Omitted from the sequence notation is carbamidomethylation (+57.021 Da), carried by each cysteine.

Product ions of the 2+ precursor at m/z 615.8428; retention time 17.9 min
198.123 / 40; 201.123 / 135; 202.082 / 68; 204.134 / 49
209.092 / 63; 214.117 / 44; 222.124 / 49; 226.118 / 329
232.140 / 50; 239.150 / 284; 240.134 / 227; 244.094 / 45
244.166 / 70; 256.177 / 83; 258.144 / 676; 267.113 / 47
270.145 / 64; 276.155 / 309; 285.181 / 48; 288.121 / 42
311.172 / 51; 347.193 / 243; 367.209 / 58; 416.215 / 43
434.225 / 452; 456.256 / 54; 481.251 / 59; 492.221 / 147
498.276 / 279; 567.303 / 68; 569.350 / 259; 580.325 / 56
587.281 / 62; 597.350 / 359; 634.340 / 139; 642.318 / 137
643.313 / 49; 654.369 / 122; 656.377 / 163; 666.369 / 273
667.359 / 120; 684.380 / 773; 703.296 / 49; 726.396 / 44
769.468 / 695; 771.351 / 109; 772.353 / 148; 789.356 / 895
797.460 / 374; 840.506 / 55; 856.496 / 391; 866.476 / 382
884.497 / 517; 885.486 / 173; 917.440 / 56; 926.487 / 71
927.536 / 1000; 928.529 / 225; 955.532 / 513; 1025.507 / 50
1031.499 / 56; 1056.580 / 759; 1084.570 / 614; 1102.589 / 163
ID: VRQNVSISAEK (high, 99%)
Chemical formula: C51H91N17O18
Calculated monoisotopic mass: 1229.6728 Da
Error: -1.4 ppm
Cleavages seen: 8 of 10
Organism: Leishmania mexicana
Order not shown by the fragments: V1-R2, Q3-N4
Fragment annotation: 201.123: internal SI, 214.117: internal NV, 239.150: b2-NH3, 256.177: b2, 258.144: y2-H2O, 276.155: y2, 288.121: internal SAE, 347.193: y3, 367.209: y7²⁺, 416.215: y4-H2O, 434.225: y4, 481.251: b4-NH3, 498.276: b4, 569.350: a5, 580.325: b5-NH3, 597.350: b5, 634.340: y6, 666.369: b6-H2O, 667.359: b6-NH3, 684.380: b6, 769.468: a7, 797.460: b7, 856.496: a8, 866.476: b8-H2O, 884.497: b8, 927.536: a9, 955.532: b9, 1056.580: a10, 1084.570: b10

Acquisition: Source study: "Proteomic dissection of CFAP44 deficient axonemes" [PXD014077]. The sample derives from Leishmania mexicana MHOM/GT/2001/U1103. Recorded for this sample: strain: MHOM/GT/2001/U1103 Cas9 T7; material: flagellar skeletons (axonemes) of promastigotes; genotype: parental (Cas9 T7); extract: detergent- and salt-insoluble flagellar skeleton fraction. Cleavage enzyme: trypsin. Mass spectrometer: Q Exactive. Fragmentation method: HCD.